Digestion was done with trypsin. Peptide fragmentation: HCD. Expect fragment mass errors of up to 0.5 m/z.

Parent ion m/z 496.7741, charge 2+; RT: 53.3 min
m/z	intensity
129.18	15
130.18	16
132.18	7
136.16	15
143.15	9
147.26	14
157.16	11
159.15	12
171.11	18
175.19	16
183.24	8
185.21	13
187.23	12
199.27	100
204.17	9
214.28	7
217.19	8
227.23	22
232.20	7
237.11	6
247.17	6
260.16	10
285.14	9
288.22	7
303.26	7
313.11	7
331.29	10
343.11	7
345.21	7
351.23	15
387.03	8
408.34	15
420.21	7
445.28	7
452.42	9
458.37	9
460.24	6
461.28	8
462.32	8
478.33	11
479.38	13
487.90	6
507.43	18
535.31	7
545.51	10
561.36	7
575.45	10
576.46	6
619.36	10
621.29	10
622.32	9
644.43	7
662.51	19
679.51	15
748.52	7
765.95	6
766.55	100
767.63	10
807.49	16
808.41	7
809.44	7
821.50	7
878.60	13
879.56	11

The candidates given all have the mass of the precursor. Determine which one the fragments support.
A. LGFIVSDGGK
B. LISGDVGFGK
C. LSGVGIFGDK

It is B, LISGDVGFGK.

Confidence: near certain, 99%
What each peak is:
| m/z | ion |
|---|---|
| 147.26 | y1 |
| 204.17 | y2 |
| 351.23 | y3 |
| 408.34 | y4 |
| 507.43 | y5 |
| 679.51 | y7 |
| 766.55 | y8 |
| 879.56 | y9 |
| 227.23 | b2 |
| 129.18 | y1-H2O |
| 130.18 | y1-NH3 |
| 187.23 | y2-NH3 |
| 748.52 | y8-H2O |
| 199.27 | a2 |
| 458.37 | a5 |
| 487.90 | precursor-H2O²⁺ |
| 767.63 | y8 isotope |